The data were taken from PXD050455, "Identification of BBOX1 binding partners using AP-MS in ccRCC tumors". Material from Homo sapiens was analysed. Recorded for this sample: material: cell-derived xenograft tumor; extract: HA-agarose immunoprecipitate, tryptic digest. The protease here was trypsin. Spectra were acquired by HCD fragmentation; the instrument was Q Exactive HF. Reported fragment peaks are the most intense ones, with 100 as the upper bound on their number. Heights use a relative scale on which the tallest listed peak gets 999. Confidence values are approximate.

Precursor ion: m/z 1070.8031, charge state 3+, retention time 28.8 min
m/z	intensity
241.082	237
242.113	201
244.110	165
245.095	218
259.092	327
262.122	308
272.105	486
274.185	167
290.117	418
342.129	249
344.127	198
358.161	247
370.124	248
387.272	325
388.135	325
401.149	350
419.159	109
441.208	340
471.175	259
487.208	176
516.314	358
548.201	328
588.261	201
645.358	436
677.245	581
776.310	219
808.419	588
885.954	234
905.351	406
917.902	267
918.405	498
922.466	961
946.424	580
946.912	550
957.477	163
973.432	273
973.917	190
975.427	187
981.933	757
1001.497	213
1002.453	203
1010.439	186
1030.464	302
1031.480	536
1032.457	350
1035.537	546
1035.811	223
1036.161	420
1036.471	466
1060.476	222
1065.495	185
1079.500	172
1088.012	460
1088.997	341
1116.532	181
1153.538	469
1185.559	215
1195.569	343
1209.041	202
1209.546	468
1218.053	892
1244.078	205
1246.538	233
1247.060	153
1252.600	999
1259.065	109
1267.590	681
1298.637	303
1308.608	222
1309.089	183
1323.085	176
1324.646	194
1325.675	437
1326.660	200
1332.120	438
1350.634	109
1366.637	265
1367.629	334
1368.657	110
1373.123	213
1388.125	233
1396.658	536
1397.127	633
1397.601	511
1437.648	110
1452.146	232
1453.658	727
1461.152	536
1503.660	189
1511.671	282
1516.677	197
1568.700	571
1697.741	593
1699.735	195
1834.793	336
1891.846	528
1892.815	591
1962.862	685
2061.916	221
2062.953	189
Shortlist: {"M[Carbamidomethyl]TEEEVEMLVAGHEDSNGC[Carbamidomethyl]INYEELVR": 0.55, "[Carbamidomethyl]-MTEEEVEMLVAGHEDSNGC[Carbamidomethyl]INYEELVR": 0.30, "other": 0.15}
The peaks do not settle the modification site.
Protein: Isoform Smooth muscle of Myosin light polypeptide 6 (MYL6, P60660-2); Protein's organism: Homo sapiens
Peak labels, taking the likeliest candidate:
1252.600 y10
922.466 y7
1218.053 y21²⁺
981.933 y17²⁺
1453.658 y12
1962.862 y17
1267.590 y22²⁺
1697.741 y14
808.419 y6
677.245 b5
946.424 y16²⁺
1568.700 y13
1035.537 y8
1461.152 y25²⁺
1031.480 y18²⁺
1891.846 y16
918.405 y15²⁺+i
272.105 b2-H2O
1153.538 y20²⁺
1209.546 y21-NH3²⁺
1088.012 y19²⁺
1332.120 y23²⁺
645.358 y5
290.117 b2
905.351 b7
516.314 y4
401.149 b3-H2O
1195.569 y9
1834.793 y15
1367.629 y11+i
548.201 b4
259.092 internal-EE
387.272 y3
388.135 internal-EEE
262.122 a2
1511.671 y26²⁺
973.432 y17-NH3²⁺
917.902 y15²⁺
1366.637 y11
370.124 internal-EEE-H2O
358.161 internal-EEV
241.082 internal-EE-H2O
1388.125 y24-NH3²⁺
1452.146 y25-H2O²⁺
2061.916 y18
776.310 b6
1209.041 y21-H2O²⁺
1323.085 y23-H2O²⁺
1079.500 y19-NH3²⁺
274.185 y2
419.159 b3
1259.065 y22-NH3²⁺